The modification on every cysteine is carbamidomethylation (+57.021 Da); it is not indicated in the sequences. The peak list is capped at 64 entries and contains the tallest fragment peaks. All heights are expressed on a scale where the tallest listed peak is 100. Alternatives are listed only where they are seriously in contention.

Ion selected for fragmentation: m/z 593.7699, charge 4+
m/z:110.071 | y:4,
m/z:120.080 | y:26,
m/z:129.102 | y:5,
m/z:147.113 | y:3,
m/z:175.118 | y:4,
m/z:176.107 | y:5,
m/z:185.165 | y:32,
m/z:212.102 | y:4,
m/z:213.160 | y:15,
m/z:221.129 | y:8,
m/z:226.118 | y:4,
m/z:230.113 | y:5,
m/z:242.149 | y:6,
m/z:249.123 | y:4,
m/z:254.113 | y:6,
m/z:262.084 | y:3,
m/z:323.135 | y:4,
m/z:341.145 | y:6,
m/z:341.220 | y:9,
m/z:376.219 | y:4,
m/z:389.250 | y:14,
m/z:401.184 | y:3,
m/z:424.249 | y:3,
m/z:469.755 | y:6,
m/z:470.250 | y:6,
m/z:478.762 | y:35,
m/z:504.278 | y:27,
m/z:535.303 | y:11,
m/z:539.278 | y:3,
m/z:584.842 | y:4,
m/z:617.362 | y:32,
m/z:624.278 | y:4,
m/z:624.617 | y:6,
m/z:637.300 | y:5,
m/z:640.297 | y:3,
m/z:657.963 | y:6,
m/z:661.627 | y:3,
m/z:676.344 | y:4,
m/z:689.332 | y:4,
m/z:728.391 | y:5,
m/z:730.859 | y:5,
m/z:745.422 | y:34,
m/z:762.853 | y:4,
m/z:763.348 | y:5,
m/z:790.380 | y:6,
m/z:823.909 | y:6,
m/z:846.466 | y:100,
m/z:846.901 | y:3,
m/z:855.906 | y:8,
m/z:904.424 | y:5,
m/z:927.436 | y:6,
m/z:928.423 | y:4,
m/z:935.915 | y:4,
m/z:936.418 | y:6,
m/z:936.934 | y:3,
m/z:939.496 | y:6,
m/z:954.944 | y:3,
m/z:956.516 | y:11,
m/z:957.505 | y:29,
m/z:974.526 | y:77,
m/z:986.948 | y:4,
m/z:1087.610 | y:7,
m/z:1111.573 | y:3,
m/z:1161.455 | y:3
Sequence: GD[Dehydrated]VFTCSVM[Oxidation]HEALHNHYTQK [0.65] / GDVFT[Dehydrated]CSVM[Oxidation]HEALHNHYTQK [0.10] / anything else [0.25]
Same sequence; the site is what is uncertain.
Measured neutral mass: 2371.050 Da
Identified fragments, assuming the first: 147.113 -> y1 +K | 376.219 -> y3 +TQ | 539.278 -> y4 +Y | 676.344 -> y5 +H | 226.118 -> y5+++ | 790.380 -> y6 +N | 927.436 -> y7 +H | 1111.573 -> y9 +AL | 689.332 -> y11++ +HE | 762.853 -> y12++ +M[Oxidation] | 855.906 -> y14++ +SV | 935.915 -> y15++ +C | 624.278 -> y15+++ | 657.963 -> y16+++ +T | 254.113 -> b3 +GD[Dehydrated]V | 401.184 -> b4 +F | 129.102 -> y1-H2O | 730.859 -> y12-CH4SO++ | 823.909 -> y14-CH4SO++ | 846.901 -> y14-H2O++ | 110.071 -> immonium H | 120.080 -> immonium F | 624.617 -> y15+++ isotope | 763.348 -> y12++ isotope | 936.418 -> y15++ isotope

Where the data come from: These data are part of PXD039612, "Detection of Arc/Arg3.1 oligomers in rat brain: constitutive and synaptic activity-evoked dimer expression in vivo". The sample originates from Rattus norvegicus. Protease: trypsin. Spectra were recorded on Orbitrap Exploris 480 using HCD fragmentation.